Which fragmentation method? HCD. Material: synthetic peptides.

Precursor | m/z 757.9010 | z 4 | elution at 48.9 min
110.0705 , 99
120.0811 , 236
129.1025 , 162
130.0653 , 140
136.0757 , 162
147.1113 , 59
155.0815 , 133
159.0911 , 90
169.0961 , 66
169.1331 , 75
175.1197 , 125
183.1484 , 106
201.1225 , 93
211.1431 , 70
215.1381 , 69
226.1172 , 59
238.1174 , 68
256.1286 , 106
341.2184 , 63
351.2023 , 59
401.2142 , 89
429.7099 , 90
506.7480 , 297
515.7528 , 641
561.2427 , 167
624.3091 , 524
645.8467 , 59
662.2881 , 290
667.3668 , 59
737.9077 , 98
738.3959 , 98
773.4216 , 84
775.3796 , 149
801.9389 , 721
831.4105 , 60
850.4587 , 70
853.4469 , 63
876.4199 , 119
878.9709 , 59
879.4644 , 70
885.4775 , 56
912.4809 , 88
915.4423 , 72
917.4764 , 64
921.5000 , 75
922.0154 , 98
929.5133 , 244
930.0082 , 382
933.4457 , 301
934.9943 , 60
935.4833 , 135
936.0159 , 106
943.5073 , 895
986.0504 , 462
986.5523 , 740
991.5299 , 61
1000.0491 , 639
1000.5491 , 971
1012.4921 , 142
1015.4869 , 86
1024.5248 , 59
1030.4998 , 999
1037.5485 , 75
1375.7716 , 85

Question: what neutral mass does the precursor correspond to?
M = (m/z − 1.00728) × 4 = 3027.575 Da.

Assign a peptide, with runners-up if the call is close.
RPPASDPQTLARLAAGPWLPGTLTC(cam)PER, 99%

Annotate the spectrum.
{"y1": 175.1197, "y3": 401.2142, "y4": 561.2427, "y5": 662.2881, "y6": 775.3796, "y7": 876.4199, "y8": 933.4457, "y9": 1030.4998, "y9++": 515.7528, "b6": 624.3091, "b12++": 645.8467, "b14++": 737.9077, "b15++": 773.4216, "b16++": 801.9389, "b17++": 850.4587, "b18++": 943.5073, "b19++": 1000.0491, "y7-H2O++": 429.7099, "y8-H2O": 915.4423, "y9-H2O": 1012.4921, "y9-H2O++": 506.7480, "b8-H2O": 831.4105, "b18-NH3++": 934.9943, "b19-NH3++": 991.5299, "internal-GP": 155.0815, "internal-PA": 169.0961, "internal-LP-CO": 183.1484, "internal-LP": 211.1431, "internal-TL": 215.1381, "internal-PQ": 226.1172, "internal-PAS-H2O": 238.1174, "internal-PAS": 256.1286, "imm. W": 159.0911, "b19++ M+1": 1000.5491}

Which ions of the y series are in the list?
y1, y3, y4, y5, y6, y7, y8 and y9.

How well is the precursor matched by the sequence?
Referenced to the computed m/z of 757.9001, the error is +1.2 ppm.

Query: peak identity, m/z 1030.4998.
The signal at m/z 1030.4998 corresponds to y9, namely the last 9 residues (PGTLTCPER), charge 1+.

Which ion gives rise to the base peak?
Peak m/z 1030.4998 -> y9: the last 9 residues (PGTLTCPER), charge 1+.